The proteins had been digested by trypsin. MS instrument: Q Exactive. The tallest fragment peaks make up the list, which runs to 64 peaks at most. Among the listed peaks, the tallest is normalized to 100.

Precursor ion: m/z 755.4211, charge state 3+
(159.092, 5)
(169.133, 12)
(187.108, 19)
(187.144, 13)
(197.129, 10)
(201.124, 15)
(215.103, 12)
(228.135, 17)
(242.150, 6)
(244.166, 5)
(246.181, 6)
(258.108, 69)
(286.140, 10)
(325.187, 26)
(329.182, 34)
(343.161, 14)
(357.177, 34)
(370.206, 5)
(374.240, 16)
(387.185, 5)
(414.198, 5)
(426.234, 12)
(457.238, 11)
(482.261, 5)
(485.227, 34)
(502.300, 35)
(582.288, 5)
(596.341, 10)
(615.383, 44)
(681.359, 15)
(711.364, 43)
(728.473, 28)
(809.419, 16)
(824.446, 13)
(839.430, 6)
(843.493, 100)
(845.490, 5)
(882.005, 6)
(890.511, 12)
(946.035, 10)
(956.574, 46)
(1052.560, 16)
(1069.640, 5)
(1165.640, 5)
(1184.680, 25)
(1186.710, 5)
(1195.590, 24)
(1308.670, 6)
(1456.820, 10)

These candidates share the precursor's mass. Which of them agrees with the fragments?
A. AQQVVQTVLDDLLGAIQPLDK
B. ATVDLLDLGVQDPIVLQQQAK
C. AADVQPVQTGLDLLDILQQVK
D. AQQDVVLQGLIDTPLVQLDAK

C - AADVQPVQTGLDLLDILQQVK. Matched b and y ions: 0 for A, 1 for B, 17 for C and 2 for D.

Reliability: 99%
Peaks accounted for: 246.181 y2; 374.240 y3; 502.300 y4; 615.383 y5; 728.473 y6; 843.493 y7; 956.574 y8; 1184.680 y10; 890.511 y16²⁺; 258.108 b3; 357.177 b4; 485.227 b5; 582.288 b6; 681.359 b7; 809.419 b8; 1195.590 b12; 1308.670 b13; 882.005 y16-NH3²⁺; 946.035 y17-NH3²⁺; 329.182 a4; 457.238 a5; 169.133 internal PV-CO; 187.108 internal DV-CO; 197.129 internal PV; 215.103 internal DV; 228.135 internal VQ; 242.150 internal LQ; 286.140 internal ADV; 325.187 internal VQP; 343.161 internal DVQ; 370.206 internal LQQ; 387.185 internal TGLD; 414.198 internal ADVQ; 426.234 internal PVQT; 596.341 internal PVQTGL